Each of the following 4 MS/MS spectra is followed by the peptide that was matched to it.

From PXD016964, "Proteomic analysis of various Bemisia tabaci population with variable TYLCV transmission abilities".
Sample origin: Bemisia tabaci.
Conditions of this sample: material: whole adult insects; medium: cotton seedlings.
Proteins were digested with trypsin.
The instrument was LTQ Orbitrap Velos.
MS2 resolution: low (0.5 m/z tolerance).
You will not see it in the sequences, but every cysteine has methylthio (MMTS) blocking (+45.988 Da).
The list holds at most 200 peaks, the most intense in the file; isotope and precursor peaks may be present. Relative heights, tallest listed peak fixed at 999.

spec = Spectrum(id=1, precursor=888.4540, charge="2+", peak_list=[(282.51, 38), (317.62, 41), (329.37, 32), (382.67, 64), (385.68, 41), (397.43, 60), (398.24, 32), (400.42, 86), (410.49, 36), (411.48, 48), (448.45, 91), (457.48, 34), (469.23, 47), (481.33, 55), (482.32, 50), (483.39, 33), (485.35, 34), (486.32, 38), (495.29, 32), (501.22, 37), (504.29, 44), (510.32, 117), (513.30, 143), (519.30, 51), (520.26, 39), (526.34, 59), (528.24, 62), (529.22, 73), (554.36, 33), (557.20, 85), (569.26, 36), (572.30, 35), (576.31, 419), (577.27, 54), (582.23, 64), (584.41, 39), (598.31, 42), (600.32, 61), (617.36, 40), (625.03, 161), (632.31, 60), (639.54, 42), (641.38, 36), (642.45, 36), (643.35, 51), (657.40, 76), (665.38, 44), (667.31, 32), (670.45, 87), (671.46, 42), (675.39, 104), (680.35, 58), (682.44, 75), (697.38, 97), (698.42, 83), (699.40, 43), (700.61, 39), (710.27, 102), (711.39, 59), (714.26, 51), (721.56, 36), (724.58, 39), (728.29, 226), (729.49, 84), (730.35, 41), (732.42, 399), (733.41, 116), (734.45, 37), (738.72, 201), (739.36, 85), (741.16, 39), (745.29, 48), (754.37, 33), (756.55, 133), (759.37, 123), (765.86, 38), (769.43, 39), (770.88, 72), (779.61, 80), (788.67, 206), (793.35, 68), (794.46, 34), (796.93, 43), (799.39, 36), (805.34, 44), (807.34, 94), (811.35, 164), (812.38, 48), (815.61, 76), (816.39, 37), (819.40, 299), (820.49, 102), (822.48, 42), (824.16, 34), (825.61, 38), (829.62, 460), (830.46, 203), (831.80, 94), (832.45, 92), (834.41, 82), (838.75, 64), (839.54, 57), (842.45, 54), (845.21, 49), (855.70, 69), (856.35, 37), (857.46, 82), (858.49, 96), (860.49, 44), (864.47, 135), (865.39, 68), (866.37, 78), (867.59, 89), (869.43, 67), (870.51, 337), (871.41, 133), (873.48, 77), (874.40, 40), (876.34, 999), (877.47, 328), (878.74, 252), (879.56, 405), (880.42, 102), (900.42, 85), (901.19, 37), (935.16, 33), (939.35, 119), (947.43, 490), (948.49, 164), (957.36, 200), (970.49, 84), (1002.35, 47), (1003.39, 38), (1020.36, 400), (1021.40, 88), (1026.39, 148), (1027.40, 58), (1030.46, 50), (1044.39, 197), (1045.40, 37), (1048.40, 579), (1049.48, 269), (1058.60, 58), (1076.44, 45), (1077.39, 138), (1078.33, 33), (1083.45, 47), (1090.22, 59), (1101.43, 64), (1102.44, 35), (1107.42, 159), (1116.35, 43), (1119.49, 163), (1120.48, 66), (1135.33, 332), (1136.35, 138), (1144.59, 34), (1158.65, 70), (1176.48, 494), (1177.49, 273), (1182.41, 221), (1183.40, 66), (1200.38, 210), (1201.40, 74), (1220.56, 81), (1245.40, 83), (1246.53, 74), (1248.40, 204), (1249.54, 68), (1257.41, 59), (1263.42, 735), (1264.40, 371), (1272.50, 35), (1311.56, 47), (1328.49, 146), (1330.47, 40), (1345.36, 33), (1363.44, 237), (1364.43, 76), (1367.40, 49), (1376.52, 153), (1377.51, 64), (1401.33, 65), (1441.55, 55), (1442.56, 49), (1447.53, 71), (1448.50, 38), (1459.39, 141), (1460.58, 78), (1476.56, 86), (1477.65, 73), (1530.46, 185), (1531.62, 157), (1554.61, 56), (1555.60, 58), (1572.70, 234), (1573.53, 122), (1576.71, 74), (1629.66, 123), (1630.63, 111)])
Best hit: AQEAISGATAGSGVGAMLGK 99%
PTMs: none; Chemical formula: C73H126N22O27S; Mass error: +2.9 ppm; Matched intensity: 51%; Bonds covered: 16 of 19
What each peak is:
495.29	b5-18
513.30	b5
519.30	y5
572.30	a6
576.31	y6
577.27	y6 M+1
582.23	b6-18
600.32	b6
675.39	y7
710.27	b8-18
728.29	b8
729.49	b8 M+1
732.42	y8
733.41	y8 M+1
811.35	b9-18
819.40	y9
820.49	y9 M+1
829.62	b9
830.46	b9 M+1
876.34	y10
877.47	y10 M+1
879.56	precursor-18^2+
900.42	b10
939.35	b11-18
947.43	y11
948.49	y11 M+1
957.36	b11
1026.39	b12-18
1030.46	y12-18
1044.39	b12
1045.40	b12 M+1
1048.40	y12
1049.48	y12 M+1
1083.45	b13-18
1119.49	y13
1120.48	y13 M+1
1176.48	y14
1177.49	y14 M+1
1182.41	b14-18
1200.38	b14
1201.40	b14 M+1
1257.41	b15
1263.42	y15
1264.40	y15 M+1
1311.56	b16-17
1328.49	b16
1376.52	y16
1377.51	y16 M+1
1441.55	b17-18
1554.61	b18-18
1572.70	b18
1573.53	b18 M+1
1576.71	y18
1629.66	b19
1630.63	b19 M+1

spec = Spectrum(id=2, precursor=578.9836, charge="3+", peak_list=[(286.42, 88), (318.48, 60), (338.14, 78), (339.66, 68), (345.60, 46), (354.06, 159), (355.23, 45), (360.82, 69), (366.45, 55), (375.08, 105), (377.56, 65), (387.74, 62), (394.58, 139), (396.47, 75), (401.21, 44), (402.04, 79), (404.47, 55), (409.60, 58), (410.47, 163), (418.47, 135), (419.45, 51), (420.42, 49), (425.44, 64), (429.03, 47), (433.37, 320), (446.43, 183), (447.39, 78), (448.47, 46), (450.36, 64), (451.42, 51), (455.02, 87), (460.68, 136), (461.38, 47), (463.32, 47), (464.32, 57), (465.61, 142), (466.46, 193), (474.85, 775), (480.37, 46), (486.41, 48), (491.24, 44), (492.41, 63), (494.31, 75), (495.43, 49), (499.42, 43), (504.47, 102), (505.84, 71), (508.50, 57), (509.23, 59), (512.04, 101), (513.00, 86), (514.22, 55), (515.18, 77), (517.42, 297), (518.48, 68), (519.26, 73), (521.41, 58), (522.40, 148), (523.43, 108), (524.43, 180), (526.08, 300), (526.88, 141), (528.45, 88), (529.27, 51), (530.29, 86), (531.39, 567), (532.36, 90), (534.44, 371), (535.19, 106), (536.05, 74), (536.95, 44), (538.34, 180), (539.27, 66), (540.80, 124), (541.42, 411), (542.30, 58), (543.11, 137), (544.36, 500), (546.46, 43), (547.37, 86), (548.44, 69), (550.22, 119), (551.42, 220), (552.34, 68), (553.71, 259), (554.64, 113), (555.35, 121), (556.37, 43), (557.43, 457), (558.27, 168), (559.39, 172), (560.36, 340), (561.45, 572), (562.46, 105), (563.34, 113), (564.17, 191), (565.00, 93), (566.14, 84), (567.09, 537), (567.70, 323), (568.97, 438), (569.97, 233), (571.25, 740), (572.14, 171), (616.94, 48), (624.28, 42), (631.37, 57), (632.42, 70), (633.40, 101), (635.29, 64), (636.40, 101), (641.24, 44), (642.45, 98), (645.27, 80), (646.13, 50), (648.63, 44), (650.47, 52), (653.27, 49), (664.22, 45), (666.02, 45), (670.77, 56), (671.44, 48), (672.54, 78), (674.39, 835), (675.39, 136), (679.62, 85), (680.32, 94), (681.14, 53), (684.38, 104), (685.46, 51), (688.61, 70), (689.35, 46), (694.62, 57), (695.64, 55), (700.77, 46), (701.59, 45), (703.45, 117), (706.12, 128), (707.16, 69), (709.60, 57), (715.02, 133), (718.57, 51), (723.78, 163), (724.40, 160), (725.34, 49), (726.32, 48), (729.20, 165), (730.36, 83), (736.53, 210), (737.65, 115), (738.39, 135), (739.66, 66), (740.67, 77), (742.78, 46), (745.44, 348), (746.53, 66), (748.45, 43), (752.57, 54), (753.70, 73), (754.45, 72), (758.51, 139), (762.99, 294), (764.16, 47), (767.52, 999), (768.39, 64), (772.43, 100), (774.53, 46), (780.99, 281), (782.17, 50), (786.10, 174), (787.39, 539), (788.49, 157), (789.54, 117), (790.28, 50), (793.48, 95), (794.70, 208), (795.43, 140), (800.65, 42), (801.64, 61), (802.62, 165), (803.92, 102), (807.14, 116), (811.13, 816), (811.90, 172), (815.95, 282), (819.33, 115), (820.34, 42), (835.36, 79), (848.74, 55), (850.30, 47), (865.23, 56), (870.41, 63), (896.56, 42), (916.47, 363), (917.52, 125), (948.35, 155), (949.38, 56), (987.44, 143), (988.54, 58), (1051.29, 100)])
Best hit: LPNTHNAAELVESVLK 99%
PTMs: none; Chemical formula: C76H127N21O25; Mass error: -1.3 ppm; Matched intensity: 19%; Bonds covered: 10 of 15
What each peak is:
446.43	y4
474.85	b9^2+
531.39	b10^2+
541.42	y15^3+
563.34	b5
674.39	y6
675.39	y6 M+1
706.12	y13^2+
738.39	b14^2+
762.99	y14^2+
787.39	y7
788.49	y7 M+1
819.33	b8
820.34	b8 M+1
916.47	y8
917.52	y8 M+1
948.35	b9
949.38	b9 M+1
987.44	y9
988.54	y9 M+1

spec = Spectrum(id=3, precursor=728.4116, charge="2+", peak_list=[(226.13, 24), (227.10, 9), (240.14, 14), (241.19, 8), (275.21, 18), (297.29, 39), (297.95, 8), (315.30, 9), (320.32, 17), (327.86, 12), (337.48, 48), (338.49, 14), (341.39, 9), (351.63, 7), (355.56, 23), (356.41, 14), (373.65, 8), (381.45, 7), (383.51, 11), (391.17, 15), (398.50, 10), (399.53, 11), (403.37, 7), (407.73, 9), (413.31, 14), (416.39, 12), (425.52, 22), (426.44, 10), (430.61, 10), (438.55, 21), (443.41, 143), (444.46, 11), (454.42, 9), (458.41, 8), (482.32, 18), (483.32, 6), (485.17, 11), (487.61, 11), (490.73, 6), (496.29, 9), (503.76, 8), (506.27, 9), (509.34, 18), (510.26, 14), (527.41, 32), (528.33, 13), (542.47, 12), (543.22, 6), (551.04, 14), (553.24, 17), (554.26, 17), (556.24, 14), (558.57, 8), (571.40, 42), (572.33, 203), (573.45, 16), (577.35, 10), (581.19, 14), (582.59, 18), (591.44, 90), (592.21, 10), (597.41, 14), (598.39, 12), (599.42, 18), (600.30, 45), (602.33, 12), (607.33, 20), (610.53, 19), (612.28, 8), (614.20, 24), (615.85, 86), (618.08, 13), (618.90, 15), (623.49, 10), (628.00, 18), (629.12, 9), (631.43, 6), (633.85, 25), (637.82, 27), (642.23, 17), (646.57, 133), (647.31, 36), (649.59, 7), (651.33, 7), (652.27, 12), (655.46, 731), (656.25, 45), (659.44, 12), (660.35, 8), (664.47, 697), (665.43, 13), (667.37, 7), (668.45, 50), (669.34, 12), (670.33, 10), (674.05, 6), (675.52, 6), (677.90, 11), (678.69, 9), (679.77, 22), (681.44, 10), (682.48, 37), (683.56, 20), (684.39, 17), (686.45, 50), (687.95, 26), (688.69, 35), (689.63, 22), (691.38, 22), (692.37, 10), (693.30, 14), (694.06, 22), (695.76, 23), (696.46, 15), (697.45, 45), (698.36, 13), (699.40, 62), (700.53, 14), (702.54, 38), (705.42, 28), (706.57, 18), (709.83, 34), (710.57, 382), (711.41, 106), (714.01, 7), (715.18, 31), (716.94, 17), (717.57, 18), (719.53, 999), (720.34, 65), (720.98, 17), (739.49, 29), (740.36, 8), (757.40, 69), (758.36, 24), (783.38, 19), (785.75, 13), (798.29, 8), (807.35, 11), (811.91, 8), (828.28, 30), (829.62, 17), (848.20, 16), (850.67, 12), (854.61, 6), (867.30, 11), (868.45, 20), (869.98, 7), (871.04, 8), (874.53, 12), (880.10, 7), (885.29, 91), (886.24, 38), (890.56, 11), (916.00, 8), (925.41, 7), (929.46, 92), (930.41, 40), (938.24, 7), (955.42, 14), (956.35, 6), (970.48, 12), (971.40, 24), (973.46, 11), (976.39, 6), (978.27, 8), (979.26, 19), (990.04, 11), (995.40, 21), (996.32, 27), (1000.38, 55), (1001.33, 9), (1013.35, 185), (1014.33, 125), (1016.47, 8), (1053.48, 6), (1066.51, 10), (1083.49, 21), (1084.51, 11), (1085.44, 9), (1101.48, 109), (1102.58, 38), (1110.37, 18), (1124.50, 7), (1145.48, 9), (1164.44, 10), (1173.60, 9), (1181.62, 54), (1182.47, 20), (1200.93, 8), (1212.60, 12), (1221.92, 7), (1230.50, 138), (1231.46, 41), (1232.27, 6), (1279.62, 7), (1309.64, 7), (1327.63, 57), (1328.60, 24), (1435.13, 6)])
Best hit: KPETATEQKPAKK 99%
PTMs: none; Chemical formula: C63H110N18O21; Mass error: -0.4 ppm; Matched intensity: 58%; Bonds covered: 10 of 12
What each peak is:
226.13	b2
443.41	y4 or b8^2+
571.40	y5
591.44	b11^2+
600.30	a6
615.85	y11^2+
655.46	b12^2+ or y12-18^2+
664.47	y12^2+
682.48	y6-17
683.56	y6-17 M+1
699.40	y6
700.53	y6 M+1
719.53	precursor-18^2+
757.40	b7
758.36	b7 M+1
828.28	y7
868.45	b8-17
885.29	b8
886.24	b8 M+1
929.46	y8
930.41	y8 M+1
995.40	b9-18
996.32	b9-17
1000.38	y9
1001.33	y9 M+1
1013.35	b9
1014.33	b9 M+1
1083.49	y10-18
1084.51	y10-18 M+1
1101.48	y10
1102.58	y10 M+1
1181.62	b11
1182.47	b11 M+1
1230.50	y11
1231.46	y11 M+1
1327.63	y12
1328.60	y12 M+1

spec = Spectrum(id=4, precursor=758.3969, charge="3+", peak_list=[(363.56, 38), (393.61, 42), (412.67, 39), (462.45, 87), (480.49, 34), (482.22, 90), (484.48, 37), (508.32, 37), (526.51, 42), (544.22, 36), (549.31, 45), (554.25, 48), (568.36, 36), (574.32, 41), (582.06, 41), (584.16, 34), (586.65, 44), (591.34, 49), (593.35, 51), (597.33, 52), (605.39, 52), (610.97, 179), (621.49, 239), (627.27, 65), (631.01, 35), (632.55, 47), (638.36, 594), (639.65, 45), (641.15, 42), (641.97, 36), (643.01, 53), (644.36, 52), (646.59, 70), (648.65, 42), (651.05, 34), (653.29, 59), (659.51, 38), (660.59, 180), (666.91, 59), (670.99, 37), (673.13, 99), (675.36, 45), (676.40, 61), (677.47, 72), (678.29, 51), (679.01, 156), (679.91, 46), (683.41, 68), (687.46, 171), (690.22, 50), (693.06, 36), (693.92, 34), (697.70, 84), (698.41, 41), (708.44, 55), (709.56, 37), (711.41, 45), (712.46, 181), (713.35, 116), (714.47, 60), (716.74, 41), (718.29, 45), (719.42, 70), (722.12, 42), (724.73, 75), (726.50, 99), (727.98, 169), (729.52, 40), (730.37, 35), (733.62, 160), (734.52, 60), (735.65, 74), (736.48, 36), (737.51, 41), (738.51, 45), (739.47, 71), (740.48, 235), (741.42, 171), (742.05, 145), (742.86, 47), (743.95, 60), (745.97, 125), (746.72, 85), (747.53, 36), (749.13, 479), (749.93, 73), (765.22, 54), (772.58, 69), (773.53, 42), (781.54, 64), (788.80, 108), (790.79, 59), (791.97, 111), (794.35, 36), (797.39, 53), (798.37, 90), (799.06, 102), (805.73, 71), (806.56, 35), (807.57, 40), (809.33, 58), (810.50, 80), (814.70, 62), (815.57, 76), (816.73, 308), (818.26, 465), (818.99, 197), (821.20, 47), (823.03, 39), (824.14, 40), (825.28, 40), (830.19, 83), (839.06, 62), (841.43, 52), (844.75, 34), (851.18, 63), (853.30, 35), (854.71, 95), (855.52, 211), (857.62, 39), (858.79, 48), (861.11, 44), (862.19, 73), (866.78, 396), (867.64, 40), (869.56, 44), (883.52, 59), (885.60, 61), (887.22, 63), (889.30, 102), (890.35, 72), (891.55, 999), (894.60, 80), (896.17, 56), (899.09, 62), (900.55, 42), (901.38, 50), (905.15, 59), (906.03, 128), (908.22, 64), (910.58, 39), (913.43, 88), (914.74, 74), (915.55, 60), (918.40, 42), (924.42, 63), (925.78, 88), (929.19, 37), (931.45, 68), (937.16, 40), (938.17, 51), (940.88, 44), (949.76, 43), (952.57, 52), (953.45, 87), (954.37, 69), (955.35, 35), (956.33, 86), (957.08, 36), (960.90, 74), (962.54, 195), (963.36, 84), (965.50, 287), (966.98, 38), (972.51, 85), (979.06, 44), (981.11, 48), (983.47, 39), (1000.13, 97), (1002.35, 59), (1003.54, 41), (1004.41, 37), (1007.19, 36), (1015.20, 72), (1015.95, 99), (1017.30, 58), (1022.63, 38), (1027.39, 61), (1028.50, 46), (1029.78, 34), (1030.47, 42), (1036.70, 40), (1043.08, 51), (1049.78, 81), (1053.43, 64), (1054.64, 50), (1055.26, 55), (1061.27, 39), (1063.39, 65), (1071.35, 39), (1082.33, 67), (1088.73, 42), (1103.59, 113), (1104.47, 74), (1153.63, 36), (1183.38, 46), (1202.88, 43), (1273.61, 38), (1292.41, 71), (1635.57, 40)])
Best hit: DVEPISAPVYSYTNVPGPLVR 90%
PTMs: none; Chemical formula: C104H161N25O32; Mass error: -2.2 ppm; Matched intensity: 13%; Bonds covered: 7 of 20
What each peak is:
554.25	b5
638.36	y6
737.51	y7
816.73	y15^2+
818.26	b15^2+
866.78	b16^2+
952.57	y9
965.50	y18^2+